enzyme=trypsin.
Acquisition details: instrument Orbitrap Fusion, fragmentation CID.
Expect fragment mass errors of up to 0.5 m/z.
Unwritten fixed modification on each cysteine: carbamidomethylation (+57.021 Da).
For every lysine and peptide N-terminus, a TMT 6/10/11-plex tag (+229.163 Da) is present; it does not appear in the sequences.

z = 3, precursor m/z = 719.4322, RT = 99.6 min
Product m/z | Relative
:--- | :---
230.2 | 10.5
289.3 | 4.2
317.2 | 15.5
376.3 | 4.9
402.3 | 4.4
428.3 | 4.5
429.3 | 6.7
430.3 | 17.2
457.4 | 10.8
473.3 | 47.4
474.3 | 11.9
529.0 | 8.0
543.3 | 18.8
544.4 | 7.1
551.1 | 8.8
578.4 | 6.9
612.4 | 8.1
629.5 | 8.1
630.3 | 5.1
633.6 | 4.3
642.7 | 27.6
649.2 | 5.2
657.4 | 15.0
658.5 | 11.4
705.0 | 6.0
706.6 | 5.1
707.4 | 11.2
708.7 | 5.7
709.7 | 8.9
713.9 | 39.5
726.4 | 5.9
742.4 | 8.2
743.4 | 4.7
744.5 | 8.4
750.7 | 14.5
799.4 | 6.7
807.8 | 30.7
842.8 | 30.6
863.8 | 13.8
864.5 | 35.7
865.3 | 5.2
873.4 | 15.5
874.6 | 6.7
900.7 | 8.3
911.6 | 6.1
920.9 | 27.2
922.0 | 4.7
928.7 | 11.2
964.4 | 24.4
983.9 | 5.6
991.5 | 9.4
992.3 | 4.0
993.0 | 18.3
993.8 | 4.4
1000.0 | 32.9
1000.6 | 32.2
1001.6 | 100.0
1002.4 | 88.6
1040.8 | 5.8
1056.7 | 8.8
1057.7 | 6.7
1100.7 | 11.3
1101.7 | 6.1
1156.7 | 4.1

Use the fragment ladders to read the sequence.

Since the precursor at m/z 719.4322 has charge 3+, its neutral mass is 2155.275 Da.

With water plus a proton (19.018) as the starting point, the y ladder from the C-terminus reads:
y1 376.3: +357.3 = K(+229.16)
y2 473.3: +97.0 = P
y3 629.5: +156.2 = R
y4 742.4: +112.9 = L/I
y 928.7: +186.3 = a gap consistent with W, or A + D, or E + G, or S + V
y 1056.7: +128.0 = Q
From the final y ion to the whole peptide (MH+): 1099.6 = an unresolved gap

The b series goes from the N-terminus, and its starting value is a proton (1.007):
b1 317.2: +316.2 = S with the terminal +229.16
b2 430.3: +113.1 = L/I
b3 543.3: +113.0 = L/I
b4 657.4: +114.1 = N
b5 744.5: +87.1 = S
b6 873.4: +128.9 = E
b7 1001.6: +128.2 = Q
b8 1100.7: +99.1 = V

From these steps alone: SLLNSEQVQ<gap 186.3>LRPK. Any L could be I.

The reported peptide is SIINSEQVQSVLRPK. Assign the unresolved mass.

The gap of 186.3 is SV, calculated 186.100.
Its calculated mass is 2155.273 Da, and the precursor gives 2155.275.

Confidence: almost certain, 99%
Assignments: 289.3 -> a1, 317.2 -> b1, 376.3 -> y1, 402.3 -> a2, 430.3 -> b2, 473.3 -> y2, 474.3 -> y2 isotope, 529.0 -> y7(2+), 543.3 -> b3, 544.4 -> b3 isotope, 551.1 -> b8(2+), 578.4 -> y8(2+), 612.4 -> y3-17, 629.5 -> y3, 633.6 -> y9-18(2+), 642.7 -> y9(2+), 657.4 -> b4, 726.4 -> b5-18, 742.4 -> y4, 743.4 -> y4 isotope, 744.5 -> b5, 750.7 -> y11(2+), 807.8 -> y12(2+), 842.8 -> b13(2+), 864.5 -> y13(2+), 873.4 -> b6, 874.6 -> b6 isotope, 920.9 -> y14(2+), 928.7 -> y6, 1001.6 -> b7, 1056.7 -> y7, 1057.7 -> y7 isotope, 1100.7 -> b8, 1101.7 -> b8 isotope